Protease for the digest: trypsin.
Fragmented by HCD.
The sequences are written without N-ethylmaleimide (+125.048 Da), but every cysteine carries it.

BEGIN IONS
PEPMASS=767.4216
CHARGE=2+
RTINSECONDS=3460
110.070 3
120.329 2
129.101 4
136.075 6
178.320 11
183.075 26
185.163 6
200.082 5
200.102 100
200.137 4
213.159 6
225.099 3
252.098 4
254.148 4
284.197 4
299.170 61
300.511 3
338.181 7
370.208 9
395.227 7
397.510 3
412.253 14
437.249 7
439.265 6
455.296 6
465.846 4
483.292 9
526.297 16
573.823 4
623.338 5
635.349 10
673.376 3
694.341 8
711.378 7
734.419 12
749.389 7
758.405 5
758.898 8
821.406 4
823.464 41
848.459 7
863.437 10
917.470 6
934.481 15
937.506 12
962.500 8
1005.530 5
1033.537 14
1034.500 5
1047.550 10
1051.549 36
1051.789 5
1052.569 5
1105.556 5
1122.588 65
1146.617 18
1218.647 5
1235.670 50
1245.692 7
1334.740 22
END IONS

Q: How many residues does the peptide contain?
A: Residues: 15.

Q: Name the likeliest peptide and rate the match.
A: AQVLANNPTVSHLVA
Match probability: 99%

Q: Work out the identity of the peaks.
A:
y4 439.265
y5 +S 526.297
y8 +PTV 823.464
y9 +N 937.506
y10 +N 1051.549
y11 +A 1122.588
y12 +L 1235.670
y13 +V 1334.740
b2 +AQ 200.102
b3 +V 299.170
b4 +L 412.253
b5 +A 483.292
b7 +NN 711.378
y3-H2O 284.197
y10-H2O 1033.537
y11-NH3 1105.556
y12-NH3 1218.647
b2-NH3 183.075
b4-NH3 395.227
a5 455.296
int. VL-CO 185.163
int. VL 213.159
int. SH 225.099
int. SHL 338.181
int. VSHL 437.249
int. PTVSHL 635.349
imm H 110.070

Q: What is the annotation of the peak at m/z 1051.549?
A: You are looking at y10 at m/z 1051.549, which corresponds to the last 10 residues (NNPTVSHLVA), charge 1+.

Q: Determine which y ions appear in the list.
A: y4, y5, y8, y9, y10, y11, y12 and y13.